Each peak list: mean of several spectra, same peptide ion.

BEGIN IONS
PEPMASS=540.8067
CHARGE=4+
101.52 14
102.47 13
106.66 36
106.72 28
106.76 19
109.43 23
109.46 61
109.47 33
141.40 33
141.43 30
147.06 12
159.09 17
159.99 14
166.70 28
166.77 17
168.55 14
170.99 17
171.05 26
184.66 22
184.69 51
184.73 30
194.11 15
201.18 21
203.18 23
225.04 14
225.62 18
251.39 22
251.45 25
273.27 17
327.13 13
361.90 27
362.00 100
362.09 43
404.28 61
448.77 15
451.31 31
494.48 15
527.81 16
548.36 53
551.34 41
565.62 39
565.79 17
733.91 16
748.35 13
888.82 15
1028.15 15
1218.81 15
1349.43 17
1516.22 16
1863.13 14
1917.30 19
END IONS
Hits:
* (itraq8)-VFISDEFDELLPK(itraq8) - 0.90
Modified residues: an iTRAQ 8-plex tag on the N-terminus and an iTRAQ 8-plex tag on K13
Chemical formula: C87[13C]14H158N20[15N]2O29
Calculated monoisotopic mass: 2159.1975 Da
Protein: Endoplasmin homolog (HSP90-7, Q9STX5)
Protein's organism: Arabidopsis thaliana
Explained peaks: 404.28 is b1, 451.31 is y1, 548.36 is y2, 551.34 is b2

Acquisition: Source organism: Arabidopsis thaliana. Spectra were acquired by HCD fragmentation.